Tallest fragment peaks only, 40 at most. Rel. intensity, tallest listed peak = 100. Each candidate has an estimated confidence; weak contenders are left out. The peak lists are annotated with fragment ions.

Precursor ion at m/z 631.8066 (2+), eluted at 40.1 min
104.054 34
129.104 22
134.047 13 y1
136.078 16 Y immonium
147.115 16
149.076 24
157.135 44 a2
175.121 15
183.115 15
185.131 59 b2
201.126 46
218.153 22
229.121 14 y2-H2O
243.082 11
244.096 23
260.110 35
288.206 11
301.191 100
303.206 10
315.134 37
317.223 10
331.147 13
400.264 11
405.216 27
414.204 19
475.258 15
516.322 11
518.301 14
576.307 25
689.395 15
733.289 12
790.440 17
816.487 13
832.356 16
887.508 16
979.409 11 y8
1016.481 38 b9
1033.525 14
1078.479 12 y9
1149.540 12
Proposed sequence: IAVYTHDTDLD 75%

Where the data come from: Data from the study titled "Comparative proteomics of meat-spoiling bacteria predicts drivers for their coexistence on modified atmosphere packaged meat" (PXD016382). The sample: material: bacterial cells; medium: meat simulation medium; time: exponential growth phase. Proteolysis: trypsin. The measurements used Q Exactive HF-X as the mass spectrometer and HCD for fragmentation.